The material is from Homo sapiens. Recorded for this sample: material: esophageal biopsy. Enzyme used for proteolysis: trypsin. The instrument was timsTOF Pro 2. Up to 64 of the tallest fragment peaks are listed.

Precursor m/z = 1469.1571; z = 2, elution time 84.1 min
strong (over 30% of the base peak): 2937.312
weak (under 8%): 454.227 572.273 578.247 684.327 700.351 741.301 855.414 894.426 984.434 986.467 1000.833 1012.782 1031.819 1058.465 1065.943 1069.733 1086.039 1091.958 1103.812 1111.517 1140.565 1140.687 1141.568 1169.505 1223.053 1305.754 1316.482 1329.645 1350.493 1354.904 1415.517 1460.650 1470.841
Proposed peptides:
1. AALDEAQGVGLDSTGYYDQEIYGGSDSR: 0.60
Observed mass: 2936.300 Da
Fragment annotation: y6 at 578.247, y10 at 1111.517, b9 at 855.414, b12 +GLD at 1140.565, b10-H2O at 894.426, parent-NH3 2+ at 1460.650, parent at 2937.312, b12 isotope at 1141.568